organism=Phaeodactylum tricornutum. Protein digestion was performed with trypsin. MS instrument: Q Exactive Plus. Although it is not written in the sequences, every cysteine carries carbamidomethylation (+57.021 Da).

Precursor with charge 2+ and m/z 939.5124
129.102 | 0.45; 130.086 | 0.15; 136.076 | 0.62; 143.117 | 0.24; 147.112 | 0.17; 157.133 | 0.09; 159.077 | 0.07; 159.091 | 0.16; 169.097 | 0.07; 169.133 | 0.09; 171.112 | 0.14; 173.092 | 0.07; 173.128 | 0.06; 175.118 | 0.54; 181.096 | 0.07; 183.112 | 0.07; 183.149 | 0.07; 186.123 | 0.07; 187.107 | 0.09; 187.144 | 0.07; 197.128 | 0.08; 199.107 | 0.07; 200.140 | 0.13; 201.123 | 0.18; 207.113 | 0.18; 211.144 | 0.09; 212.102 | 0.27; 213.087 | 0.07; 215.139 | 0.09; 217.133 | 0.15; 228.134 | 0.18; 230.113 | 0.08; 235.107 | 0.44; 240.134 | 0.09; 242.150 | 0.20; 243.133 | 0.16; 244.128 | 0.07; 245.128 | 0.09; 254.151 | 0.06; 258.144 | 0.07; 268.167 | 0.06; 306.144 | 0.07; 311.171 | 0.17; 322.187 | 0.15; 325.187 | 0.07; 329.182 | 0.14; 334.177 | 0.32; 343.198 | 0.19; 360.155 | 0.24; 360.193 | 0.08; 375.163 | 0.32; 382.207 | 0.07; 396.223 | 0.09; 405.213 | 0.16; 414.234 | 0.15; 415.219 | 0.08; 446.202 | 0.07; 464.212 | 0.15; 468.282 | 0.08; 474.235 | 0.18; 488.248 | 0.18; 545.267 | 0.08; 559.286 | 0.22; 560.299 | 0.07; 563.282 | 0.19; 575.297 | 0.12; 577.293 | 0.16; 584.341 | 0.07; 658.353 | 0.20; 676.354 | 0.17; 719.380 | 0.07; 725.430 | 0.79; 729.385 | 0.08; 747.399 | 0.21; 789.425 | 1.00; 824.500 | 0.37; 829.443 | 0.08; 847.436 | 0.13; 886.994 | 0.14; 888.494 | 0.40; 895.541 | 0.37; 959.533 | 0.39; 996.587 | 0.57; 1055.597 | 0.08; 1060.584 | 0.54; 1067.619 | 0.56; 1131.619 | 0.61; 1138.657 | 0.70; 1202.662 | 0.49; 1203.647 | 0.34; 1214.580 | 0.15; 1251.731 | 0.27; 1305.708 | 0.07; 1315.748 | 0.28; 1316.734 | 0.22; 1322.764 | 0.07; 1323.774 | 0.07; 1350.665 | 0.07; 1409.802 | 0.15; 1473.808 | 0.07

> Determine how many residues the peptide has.
A total of 19 residues.

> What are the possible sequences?
YAVASALAATAVPALVM(ox)SR
Reliability: high, 99%
Close rivals: none close

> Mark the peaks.
175.118	y1
789.425	y7
888.494	y8
959.533	y9
1060.584	y10
1131.619	y11
1202.662	y12
1315.748	y13
1473.808	y15
235.107	b2
334.177	b3
405.213	b4
563.282	b6
747.399	b8
245.128	y2-NH3
725.430	y7-CH4SO
824.500	y8-CH4SO
996.587	y10-CH4SO
1067.619	y11-CH4SO
1138.657	y12-CH4SO
1409.802	y15-CH4SO
474.235	b5-H2O
545.267	b6-H2O
658.353	b7-H2O
729.385	b8-H2O
207.113	a2
212.102	int ASA-H2O
230.113	int ASA
240.134	int VAS-H2O
242.150	int AVA
244.128	int AAT
258.144	int VAS
268.167	int AVP
329.182	int AVAS
343.198	int ASAL
360.193	int LVM(ox)
136.076	immonium Y

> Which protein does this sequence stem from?
Large ribosomal subunit protein uL4 C-terminal domain-containing protein (PHATRDRAFT_51018, B7G1Y6), residues 145 to 163 (not unique: other genes encoding it, 1).

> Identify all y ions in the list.
y1, y7, y8, y9, y10, y11, y12, y13 and y15.